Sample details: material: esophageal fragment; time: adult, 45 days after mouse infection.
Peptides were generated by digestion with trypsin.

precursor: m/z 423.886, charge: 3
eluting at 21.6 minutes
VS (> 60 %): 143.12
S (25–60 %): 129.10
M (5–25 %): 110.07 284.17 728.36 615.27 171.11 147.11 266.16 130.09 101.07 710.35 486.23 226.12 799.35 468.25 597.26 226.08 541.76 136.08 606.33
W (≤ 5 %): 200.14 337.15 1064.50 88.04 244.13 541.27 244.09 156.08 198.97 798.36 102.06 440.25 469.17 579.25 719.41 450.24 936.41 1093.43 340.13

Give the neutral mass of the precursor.
1268.636 Da, obtained as 3 × (m/z − 1.00728).

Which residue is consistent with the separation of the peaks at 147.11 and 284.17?
The gap amounts to 137.06; the matching residue is histidine (H) at residue mass 137.06.

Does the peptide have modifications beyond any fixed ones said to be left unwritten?
No reportable modification.

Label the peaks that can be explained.
y1 at 147.11, y2 at 284.17, y4 at 486.23, y5 at 615.27, y6 at 728.36, b2 at 171.11, y1-H2O at 129.10, y1-NH3 at 130.09, y2-H2O at 266.16, y5-H2O at 597.26, y6-H2O at 710.35, y9-H2O^2 at 541.27, y9-NH3^2 at 541.76, a2 at 143.12, int QD at 244.09, int DK at 244.13, int SDH at 340.13, int ESDH at 469.17, imm. D at 88.04, imm. Q at 101.07, imm. E at 102.06, imm. H at 110.07

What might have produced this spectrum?
GLQDKIESDHK, 0.99

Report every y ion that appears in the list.
y1, y2, y4, y5 and y6.

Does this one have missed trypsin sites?
Number missed: 1, directly after K5.

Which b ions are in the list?
b2.

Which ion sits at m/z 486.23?
The ion at m/z 486.23 is y4, corresponding to the last 4 residues (SDHK), charge 1+.